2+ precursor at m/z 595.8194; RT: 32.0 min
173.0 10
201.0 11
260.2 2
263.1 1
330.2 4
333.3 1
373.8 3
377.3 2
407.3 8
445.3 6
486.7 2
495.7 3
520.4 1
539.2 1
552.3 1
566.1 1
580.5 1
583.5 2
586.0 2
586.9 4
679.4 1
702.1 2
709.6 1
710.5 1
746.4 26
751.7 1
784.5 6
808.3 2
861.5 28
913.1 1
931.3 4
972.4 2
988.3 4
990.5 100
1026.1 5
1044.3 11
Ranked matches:
1) SIEDPEIFIK	99%
Modified residues: none | Elemental formula: C55H87N11O18 | Theoretical neutral mass: 1189.6231 Da | Share of listed intensity explained: 86% | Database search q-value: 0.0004
Annotated peaks:
173.0 10 a2
201.0 11 b2
260.2 2 y2
263.1 1 ?
330.2 4 b3
333.3 1 ?
373.8 3 y6++
377.3 2 ?
407.3 8 y3
445.3 6 b4
486.7 2 ?
495.7 3 y8++
520.4 1 y4
539.2 1 ?
552.3 1 ?
566.1 1 ?
580.5 1 ?
583.5 2 ?
586.0 2 ?
586.9 4 prec-H2O++
679.4 1 ?
702.1 2 ?
709.6 1 ?
710.5 1 ?
746.4 26 y6
751.7 1 ?
784.5 6 b7
808.3 2 ?
861.5 28 y7
913.1 1 ?
931.3 4 b8
972.4 2 ?
988.3 4 ?
990.5 100 y8
1026.1 5 ?
1044.3 11 b9

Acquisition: The study's record names Acetobacterium wieringae and Anaerotignum neopropionicum DSM 3847. Conditions of this sample: strain: Acetobacterium wieringae strain JM + Anaerotignum neopropionicum DSM 3847; material: cell pellet; treatment: carbon monoxide with 20 mM acetate; medium: basal medium with 1 mM formate, 0.1 g/L yeast extract, 20 mM acetate, CO/N2/CO2 (50:30:20) headspace; time: day 4; extract: SDS lysate, in-gel trypsin digest; fraction: gel slice 2. Protease for the digest: trypsin. Instrument used: LTQ Orbitrap. Fragmentation used: CID. Fragment masses are of low resolution, good to about 0.5 m/z.